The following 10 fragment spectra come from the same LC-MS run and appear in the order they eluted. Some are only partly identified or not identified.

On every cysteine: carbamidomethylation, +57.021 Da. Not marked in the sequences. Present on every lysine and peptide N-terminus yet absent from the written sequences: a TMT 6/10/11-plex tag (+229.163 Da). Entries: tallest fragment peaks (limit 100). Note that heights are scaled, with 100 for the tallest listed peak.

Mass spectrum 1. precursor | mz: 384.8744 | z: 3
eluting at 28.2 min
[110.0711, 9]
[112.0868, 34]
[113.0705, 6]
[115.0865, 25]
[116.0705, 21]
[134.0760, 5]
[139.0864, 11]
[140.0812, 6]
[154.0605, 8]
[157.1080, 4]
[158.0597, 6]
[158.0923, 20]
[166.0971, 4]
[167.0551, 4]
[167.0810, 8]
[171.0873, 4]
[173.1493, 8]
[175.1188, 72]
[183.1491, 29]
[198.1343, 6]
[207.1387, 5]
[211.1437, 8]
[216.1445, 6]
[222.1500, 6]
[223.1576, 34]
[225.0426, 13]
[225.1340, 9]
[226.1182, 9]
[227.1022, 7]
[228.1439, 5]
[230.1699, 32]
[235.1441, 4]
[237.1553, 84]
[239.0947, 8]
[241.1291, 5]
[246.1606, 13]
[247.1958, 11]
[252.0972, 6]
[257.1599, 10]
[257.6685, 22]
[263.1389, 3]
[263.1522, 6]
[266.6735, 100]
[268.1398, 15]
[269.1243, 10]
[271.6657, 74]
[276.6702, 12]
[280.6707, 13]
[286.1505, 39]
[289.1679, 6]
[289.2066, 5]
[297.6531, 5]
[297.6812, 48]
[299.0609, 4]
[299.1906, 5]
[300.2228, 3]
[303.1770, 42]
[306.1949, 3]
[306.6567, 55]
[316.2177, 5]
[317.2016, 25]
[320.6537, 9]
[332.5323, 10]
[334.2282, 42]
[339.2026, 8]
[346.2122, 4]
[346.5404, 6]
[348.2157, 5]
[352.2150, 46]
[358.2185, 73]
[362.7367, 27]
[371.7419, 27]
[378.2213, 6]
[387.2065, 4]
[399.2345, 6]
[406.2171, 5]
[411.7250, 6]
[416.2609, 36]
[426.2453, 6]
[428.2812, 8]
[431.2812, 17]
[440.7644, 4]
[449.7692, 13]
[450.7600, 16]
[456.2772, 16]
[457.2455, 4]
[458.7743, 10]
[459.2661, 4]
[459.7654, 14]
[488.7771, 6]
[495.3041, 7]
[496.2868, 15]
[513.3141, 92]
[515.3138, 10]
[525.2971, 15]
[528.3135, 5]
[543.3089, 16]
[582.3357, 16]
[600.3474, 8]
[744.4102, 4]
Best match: unidentified

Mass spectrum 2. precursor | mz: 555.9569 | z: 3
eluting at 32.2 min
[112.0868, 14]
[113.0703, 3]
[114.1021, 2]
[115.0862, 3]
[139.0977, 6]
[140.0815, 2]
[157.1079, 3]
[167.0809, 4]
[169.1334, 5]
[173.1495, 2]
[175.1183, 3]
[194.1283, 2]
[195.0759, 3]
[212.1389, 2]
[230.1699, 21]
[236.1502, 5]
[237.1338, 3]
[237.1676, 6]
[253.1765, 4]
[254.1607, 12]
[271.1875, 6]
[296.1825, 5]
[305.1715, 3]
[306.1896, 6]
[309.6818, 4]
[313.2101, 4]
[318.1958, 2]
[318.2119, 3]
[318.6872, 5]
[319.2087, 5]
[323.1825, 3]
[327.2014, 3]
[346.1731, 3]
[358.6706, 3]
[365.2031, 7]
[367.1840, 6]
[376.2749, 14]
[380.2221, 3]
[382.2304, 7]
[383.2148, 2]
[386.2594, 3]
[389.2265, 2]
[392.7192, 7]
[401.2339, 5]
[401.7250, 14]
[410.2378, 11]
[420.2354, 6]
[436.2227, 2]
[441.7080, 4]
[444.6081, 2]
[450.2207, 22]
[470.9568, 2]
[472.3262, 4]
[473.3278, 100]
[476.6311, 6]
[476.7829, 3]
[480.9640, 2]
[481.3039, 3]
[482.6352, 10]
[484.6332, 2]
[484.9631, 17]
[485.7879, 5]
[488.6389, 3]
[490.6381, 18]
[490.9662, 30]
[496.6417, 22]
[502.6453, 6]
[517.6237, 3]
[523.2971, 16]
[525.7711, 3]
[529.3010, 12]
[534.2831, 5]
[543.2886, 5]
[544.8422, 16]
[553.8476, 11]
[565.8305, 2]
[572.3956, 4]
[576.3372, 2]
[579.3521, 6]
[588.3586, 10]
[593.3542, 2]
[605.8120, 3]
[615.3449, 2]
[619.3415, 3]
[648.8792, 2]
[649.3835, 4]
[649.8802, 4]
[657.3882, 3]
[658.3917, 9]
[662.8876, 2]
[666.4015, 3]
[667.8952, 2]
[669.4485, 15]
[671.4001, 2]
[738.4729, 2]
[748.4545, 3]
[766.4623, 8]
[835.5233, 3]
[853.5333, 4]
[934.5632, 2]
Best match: unidentified

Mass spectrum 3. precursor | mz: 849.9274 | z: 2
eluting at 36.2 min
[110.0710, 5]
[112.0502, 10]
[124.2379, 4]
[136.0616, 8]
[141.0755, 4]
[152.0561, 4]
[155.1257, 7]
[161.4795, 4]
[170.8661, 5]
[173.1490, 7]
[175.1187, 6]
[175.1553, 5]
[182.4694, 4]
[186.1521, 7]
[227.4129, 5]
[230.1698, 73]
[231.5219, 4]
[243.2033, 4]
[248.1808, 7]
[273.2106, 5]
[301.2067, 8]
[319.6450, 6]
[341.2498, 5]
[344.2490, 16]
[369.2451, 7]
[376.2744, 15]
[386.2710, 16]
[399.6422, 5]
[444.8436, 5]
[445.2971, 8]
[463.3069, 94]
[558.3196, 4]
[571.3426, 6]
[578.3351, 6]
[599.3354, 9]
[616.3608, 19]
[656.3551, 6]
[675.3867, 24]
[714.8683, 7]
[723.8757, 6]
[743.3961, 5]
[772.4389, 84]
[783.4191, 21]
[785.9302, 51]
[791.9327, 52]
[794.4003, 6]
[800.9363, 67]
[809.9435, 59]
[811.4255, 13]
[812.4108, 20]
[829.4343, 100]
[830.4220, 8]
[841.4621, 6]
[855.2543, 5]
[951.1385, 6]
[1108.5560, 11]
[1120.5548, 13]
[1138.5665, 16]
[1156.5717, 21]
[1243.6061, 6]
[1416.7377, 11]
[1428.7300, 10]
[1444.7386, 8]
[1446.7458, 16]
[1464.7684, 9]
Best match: RTEGSS[Phospho]PPDSK
Confidence: 95%
Bond coverage: 7 of 10
Residues the ladder does not order: T2-E3, G4-S6
Peaks accounted for:
829.4343	b_6-H3PO4
463.3069	y_2
772.4389	y_5
230.1698	tag ion
800.9363	parent-H3PO4^2
675.3867	y_4
616.3608	b_3
1138.5665	b_9-H3PO4
386.2710	b_1
376.2744	y_1
599.3354	b_3-NH3
445.2971	y_2-H2O
656.3551	b_4-NH3
841.4621	y_6-H3PO4
578.3351	y_3

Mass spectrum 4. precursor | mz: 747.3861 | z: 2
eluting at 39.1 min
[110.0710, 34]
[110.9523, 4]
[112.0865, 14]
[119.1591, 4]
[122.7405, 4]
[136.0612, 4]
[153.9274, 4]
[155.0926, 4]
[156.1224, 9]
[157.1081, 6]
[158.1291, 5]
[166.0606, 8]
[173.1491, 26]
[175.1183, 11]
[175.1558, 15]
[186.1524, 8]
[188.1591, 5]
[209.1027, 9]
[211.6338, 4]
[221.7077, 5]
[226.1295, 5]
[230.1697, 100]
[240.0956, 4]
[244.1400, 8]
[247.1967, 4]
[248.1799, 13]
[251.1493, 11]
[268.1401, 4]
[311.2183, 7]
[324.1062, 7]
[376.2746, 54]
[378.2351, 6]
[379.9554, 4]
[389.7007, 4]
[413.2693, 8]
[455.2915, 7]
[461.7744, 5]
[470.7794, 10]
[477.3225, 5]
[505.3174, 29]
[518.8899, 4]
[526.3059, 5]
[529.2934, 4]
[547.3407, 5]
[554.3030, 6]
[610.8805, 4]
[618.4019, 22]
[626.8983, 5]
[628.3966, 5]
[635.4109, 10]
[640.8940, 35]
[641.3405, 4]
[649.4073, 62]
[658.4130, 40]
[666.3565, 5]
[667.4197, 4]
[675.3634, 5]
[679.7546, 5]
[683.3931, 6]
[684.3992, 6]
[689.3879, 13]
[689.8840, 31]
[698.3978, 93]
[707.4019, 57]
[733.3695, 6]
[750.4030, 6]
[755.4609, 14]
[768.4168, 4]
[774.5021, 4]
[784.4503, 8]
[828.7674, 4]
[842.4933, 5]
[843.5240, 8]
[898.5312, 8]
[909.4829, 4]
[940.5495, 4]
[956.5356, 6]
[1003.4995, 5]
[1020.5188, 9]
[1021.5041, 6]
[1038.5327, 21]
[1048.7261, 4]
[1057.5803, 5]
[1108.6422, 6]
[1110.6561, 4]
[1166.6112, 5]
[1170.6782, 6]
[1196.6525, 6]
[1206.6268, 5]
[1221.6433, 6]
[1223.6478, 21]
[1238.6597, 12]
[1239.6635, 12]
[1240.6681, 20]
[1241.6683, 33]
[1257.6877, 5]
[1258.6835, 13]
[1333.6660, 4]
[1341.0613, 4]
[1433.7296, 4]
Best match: RS[Phospho]S[Phospho]RLEK
Confidence: 85%
Lower-ranked matches: something unlisted (15%)
Bond coverage: 4 of 6
Residues the ladder does not order: R1-S3
Peaks accounted for:
230.1697	tag ion
698.3978	parent-H3PO4^2
376.2746	y_1
505.3174	y_2
618.4019	y_3
112.0865	Imm-R-NH3
1020.5188	b_6-H3PO4
843.5240	y_5-H3PO4
455.2915	b_2-H3PO4
389.7007	b_4-H3PO4^2
774.5021	y_4

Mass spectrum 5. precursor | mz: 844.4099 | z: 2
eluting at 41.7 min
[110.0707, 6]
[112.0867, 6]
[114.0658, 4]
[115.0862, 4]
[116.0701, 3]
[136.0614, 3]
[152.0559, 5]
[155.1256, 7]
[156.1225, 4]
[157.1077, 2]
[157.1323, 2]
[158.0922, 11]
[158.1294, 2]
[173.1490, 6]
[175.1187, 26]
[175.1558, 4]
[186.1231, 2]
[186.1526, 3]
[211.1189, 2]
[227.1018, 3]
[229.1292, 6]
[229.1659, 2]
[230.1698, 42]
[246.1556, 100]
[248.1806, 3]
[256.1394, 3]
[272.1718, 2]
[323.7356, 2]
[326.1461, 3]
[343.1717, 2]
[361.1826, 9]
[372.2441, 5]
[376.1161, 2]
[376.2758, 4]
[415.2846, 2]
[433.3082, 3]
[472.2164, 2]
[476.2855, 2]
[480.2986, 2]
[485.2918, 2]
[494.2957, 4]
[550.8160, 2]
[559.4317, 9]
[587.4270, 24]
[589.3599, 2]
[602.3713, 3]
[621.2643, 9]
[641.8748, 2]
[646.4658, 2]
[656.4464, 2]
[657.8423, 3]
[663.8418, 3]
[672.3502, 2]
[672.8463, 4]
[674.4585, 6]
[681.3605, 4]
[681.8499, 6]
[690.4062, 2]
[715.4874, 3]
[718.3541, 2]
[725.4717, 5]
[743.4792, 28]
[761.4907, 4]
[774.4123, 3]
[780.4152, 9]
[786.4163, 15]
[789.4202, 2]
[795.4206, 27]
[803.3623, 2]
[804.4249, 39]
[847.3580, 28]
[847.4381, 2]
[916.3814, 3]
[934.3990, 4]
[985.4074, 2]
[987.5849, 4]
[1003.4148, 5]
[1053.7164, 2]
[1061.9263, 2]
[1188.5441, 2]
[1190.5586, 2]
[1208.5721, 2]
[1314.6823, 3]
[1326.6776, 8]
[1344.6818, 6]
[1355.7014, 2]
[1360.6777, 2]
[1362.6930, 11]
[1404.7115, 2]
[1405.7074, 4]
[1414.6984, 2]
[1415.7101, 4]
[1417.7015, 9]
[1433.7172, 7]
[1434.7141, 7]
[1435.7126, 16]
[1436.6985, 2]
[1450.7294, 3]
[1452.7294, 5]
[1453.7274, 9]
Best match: KSS[Phospho]PEMEDAR
Confidence: 98%
Bond coverage: 7 of 9
Residues the ladder does not order: P4-E5, M6-E7
Peaks accounted for:
246.1556	y_2
230.1698	tag ion
847.3580	y_7
743.4792	b_3-H3PO4
795.4206	parent-H3PO4^2
175.1187	y_1
587.4270	b_1
158.0922	y_1-NH3
621.2643	y_5
361.1826	y_3
559.4317	a_1
112.0867	Imm-R-NH3
229.1292	y_2-NH3
1344.6818	b_8-H3PO4
674.4585	b_2
1003.4148	y_9-H3PO4
672.8463	b_8-H3PO4^2
1415.7101	b_9-H3PO4
916.3814	y_8-H3PO4
227.1018	PE internal
485.2918	b_5-H3PO4^2
646.4658	a_2
472.2164	y_4-H2O
157.1077	y_1-H2O
550.8160	b_6-H3PO4^2
343.1717	y_3-H2O
656.4464	b_2-H2O
376.1161	MED internal

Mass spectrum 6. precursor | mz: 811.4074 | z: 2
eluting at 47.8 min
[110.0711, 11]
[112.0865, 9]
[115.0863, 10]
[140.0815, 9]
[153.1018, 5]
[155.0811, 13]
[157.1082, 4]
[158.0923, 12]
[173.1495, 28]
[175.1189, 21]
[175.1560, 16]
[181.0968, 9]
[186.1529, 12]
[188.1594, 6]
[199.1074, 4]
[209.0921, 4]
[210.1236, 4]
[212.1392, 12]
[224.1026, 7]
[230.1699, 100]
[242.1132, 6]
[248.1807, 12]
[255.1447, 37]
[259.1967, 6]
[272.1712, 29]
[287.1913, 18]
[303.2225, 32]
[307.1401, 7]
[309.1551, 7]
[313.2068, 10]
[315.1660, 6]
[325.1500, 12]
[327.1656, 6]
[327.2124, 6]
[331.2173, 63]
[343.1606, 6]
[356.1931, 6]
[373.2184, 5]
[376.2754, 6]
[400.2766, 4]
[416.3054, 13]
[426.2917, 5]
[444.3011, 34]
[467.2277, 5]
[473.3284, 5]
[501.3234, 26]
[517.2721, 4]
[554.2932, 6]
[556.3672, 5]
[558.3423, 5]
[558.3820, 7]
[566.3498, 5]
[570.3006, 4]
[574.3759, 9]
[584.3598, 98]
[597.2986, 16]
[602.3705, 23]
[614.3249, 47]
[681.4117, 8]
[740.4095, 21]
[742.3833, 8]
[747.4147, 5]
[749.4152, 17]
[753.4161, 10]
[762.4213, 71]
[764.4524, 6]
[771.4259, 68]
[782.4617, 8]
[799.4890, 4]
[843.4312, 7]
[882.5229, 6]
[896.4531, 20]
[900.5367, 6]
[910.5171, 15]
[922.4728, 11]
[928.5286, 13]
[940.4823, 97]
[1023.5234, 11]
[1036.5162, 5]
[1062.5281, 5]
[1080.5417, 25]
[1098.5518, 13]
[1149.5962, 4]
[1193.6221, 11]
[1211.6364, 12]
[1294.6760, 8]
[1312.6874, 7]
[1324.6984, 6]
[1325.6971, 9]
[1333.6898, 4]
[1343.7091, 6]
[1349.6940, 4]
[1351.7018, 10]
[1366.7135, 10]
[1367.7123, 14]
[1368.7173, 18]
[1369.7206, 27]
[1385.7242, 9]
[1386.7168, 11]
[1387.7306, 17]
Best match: TLGT[Phospho]PTQPGSTPR
Confidence: 95%
Bond coverage: 11 of 12
Residues the ladder does not order: G9-S10
Peaks accounted for:
230.1699	tag ion
584.3598	b_4-H3PO4
940.4823	y_9
762.4213	parent-H3PO4^2
331.2173	b_1
614.3249	y_6
255.1447	y_2-NH3
444.3011	b_2
303.2225	a_1
272.1712	y_2
501.3234	b_3
1080.5417	y_11-H3PO4
175.1189	y_1
597.2986	y_6-NH3
910.5171	b_7-H3PO4
416.3054	a_2
155.0811	PG internal
158.0923	y_1-NH3
1023.5234	y_10-H3PO4
922.4728	y_9-H2O
1193.6221	y_12-H3PO4
112.0865	Imm-R-NH3
181.0968	PT-H2O internal
742.3833	y_7
681.4117	b_5-H3PO4
782.4617	b_6-H3PO4
224.1026	PGS-H2O internal
309.1551	PTQ-H2O internal
843.4312	y_8
356.1931	y_3-NH3
327.1656	PTQ internal
242.1132	PGS internal
343.1606	PGST internal
373.2184	y_3
426.2917	b_2-H2O
473.3284	a_3
157.1082	y_1-H2O
517.2721	y_5
199.1074	PT internal

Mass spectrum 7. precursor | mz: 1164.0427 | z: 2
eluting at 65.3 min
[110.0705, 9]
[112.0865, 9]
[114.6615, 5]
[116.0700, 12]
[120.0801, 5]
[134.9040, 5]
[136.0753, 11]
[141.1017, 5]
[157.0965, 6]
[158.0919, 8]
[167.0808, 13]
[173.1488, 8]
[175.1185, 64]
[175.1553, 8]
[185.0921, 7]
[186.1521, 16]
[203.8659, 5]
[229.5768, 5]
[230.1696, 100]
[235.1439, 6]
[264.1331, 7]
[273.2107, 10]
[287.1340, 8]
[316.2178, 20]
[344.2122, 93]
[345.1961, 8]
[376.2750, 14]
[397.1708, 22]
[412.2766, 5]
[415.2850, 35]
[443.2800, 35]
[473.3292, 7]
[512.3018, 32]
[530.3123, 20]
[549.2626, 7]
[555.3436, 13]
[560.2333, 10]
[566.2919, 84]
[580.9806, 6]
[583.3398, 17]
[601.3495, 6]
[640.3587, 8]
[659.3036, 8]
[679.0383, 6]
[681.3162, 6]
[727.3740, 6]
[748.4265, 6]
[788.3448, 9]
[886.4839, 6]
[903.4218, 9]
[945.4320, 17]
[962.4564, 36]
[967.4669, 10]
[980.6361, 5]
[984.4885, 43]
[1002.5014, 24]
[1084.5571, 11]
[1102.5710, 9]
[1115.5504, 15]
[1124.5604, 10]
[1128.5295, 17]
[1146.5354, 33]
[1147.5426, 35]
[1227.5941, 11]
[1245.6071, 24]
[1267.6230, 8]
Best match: NVSAGT[Phospho]QDVPSPPSDYVER
Confidence: 70%
Lower-ranked matches: NVSAGTQDVPS[Phospho]PPSDYVER (25%)
The doubt is over which residue is modified.
Peaks accounted for for the first candidate:
230.1696	tag ion
344.2122	b_1
566.2919	y_4
175.1185	y_1
984.4885	b_8-H3PO4
962.4564	y_8
443.2800	b_2
1147.5426	y_10 isotope
415.2850	a_2
1146.5354	y_10
512.3018	b_3-H2O
1245.6071	y_11
397.1708	PPSD internal
530.3123	b_3
316.2178	a_1
945.4320	y_8-NH3
1128.5295	y_10-H2O
583.3398	b_4-H2O
167.0808	PS-H2O internal
1227.5941	y_11-H2O
136.0753	Imm-Y
560.2333	PPSDY internal
112.0865	Imm-R-NH3
287.1340	y_2-NH3
640.3587	b_5-H2O
158.0919	y_1-NH3
659.3036	PPSDYV internal
549.2626	y_4-NH3
185.0921	PS internal
157.0965	PS-CO internal
601.3495	b_4
681.3162	y_5

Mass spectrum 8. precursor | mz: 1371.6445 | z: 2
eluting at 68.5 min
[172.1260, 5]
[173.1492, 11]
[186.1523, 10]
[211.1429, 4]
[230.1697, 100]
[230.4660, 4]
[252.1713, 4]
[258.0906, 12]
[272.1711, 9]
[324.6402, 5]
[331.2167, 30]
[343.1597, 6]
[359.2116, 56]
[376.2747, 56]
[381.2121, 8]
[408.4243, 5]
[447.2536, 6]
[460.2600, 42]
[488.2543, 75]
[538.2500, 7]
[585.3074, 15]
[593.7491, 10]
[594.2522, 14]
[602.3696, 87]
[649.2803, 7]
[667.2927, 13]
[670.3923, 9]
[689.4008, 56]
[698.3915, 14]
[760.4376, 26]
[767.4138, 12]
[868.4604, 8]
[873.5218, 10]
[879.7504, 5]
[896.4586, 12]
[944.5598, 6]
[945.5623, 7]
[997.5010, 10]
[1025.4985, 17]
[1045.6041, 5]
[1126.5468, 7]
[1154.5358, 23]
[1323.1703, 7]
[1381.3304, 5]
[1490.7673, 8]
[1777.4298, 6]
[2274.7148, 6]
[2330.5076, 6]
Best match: EEPLS[Phospho]EEEPCTSTAIASPEK
Confidence: 99%
Bond coverage: 12 of 19
Residues the ladder does not order: S5-E8, P9-S12, P18-E19
Peaks accounted for:
230.1697	tag ion
602.3696	y_3
488.2543	b_2
359.2116	b_1
376.2747	y_1
689.4008	y_4
460.2600	a_2
331.2167	a_1
760.4376	y_5
1154.5358	b_8-H3PO4
1025.4985	b_7-H3PO4
585.3074	b_3
698.3915	b_4
767.4138	b_5-H3PO4
896.4586	b_6-H3PO4
258.0906	PC internal
873.5218	y_6
670.3923	a_4
1490.7673	y_12
944.5598	y_7
1045.6041	y_8
211.1429	PL internal

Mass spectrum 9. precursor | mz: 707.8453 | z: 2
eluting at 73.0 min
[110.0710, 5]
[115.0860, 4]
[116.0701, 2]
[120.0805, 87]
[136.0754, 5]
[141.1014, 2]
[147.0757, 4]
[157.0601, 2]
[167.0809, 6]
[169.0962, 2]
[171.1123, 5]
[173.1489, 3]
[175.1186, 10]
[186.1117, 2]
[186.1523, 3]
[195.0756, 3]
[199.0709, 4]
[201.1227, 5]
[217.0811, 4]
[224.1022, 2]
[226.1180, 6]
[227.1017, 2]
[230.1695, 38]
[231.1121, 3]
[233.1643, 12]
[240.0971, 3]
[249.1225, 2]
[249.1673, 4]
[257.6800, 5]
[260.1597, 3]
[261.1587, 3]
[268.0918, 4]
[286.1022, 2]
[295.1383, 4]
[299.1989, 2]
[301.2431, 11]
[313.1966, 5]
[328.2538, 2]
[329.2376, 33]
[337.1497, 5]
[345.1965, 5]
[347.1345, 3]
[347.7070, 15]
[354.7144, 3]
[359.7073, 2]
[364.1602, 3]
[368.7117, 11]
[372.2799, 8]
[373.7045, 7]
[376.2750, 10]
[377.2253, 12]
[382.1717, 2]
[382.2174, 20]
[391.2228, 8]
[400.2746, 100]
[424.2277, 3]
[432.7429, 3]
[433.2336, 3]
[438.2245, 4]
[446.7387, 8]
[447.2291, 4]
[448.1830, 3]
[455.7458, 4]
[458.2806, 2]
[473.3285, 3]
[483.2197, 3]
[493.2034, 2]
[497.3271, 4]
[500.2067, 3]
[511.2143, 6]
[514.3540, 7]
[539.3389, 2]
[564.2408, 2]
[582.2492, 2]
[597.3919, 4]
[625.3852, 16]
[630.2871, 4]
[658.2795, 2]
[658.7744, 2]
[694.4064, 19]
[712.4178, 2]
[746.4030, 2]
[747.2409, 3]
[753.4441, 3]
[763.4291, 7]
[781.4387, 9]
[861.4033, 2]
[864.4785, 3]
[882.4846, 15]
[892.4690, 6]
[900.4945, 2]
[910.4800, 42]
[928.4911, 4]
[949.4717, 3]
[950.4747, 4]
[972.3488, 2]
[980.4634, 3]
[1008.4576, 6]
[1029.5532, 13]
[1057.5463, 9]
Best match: VAPQSS[Phospho]EFIGA
Confidence: 65%
Lower-ranked matches: VAPQS[Phospho]SEFIGA (30%)
The doubt is over which residue is modified.
Peaks accounted for for the first candidate:
400.2746	b_2
120.0805	Imm-F
910.4800	b_7-H3PO4
230.1695	tag ion
329.2376	b_1
694.4064	b_5-H2O
625.3852	b_4
233.1643	FI-CO internal
301.2431	a_1
1057.5463	b_8-H3PO4
781.4387	b_6-H3PO4
372.2799	a_2
1008.4576	b_7
226.1180	PQ internal
171.1123	IG internal
597.3919	a_4
497.3271	b_3
147.0757	y_2
261.1587	FI internal
980.4634	a_7
260.1597	y_3
141.1014	AP-CO internal
169.0962	AP internal
712.4178	b_5
861.4033	b_6-H2O

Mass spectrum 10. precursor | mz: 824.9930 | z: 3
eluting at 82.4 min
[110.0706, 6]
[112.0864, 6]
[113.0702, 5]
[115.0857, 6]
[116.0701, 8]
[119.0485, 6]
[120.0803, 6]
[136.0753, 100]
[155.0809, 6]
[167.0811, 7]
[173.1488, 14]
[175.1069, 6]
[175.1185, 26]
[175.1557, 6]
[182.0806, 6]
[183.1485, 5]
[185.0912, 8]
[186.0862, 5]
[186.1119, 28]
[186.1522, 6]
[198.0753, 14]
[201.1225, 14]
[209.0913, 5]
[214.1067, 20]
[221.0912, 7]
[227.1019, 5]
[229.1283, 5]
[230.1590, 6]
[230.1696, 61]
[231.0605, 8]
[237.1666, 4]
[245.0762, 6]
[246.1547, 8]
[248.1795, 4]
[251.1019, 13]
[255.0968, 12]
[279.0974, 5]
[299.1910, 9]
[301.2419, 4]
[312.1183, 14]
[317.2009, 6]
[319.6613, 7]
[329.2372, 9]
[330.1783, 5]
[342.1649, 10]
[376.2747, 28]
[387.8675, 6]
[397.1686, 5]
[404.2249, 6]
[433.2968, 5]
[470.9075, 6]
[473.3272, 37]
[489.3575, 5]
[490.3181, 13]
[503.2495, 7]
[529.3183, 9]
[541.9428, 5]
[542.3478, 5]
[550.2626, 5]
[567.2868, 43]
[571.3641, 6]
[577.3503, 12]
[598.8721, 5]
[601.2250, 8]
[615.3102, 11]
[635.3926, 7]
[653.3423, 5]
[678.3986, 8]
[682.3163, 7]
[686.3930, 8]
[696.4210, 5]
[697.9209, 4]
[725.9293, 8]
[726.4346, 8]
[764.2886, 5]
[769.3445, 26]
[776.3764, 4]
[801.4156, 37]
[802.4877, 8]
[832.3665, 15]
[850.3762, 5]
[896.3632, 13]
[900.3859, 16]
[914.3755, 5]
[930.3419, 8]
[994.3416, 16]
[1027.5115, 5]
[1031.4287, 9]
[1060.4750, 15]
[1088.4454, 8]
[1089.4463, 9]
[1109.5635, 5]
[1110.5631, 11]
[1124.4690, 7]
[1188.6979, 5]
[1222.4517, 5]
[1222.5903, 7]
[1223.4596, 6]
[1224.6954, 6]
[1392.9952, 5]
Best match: S[Phospho]M[Oxidation]GYDDLDYGMMSDYGTAR
Confidence: 99%
Bond coverage: 14 of 18
Residues the ladder does not order: M2-G3, L7-D8, G16-T17
Peaks accounted for:
136.0753	Imm-Y
230.1696	tag ion
567.2868	y_5
175.1185	y_1
769.3445	y_7
900.3859	y_8
994.3416	b_6
896.3632	b_6-H3PO4
1089.4463	y_10 isotope
1031.4287	y_9
1088.4454	y_10
601.2250	b_3
246.1547	y_2
930.3419	b_6-CH4SO
1124.4690	b_8-H3PO4
503.2495	b_3-H3PO4
682.3163	y_6
404.2249	y_4
112.0864	Imm-R-NH3
1223.4596	b_8 isotope
229.1283	y_2-NH3
1222.4517	b_8
397.1686	b_1
550.2626	y_5-NH3
764.2886	b_4
330.1783	y_3-NH3

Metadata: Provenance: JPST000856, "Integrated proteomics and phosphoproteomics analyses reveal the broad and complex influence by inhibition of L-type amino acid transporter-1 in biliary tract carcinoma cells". Source species: Homo sapiens. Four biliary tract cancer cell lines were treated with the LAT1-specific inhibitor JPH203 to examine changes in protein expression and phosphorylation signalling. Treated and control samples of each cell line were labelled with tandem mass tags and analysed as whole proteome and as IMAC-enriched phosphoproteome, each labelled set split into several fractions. Recorded for this sample: strain: HuCCT1; material: biliary tract cancer cells; extract: IMAC phosphopeptide enrichment. Proteolytic enzyme: trypsin. The mass spectrometer was Q Exactive.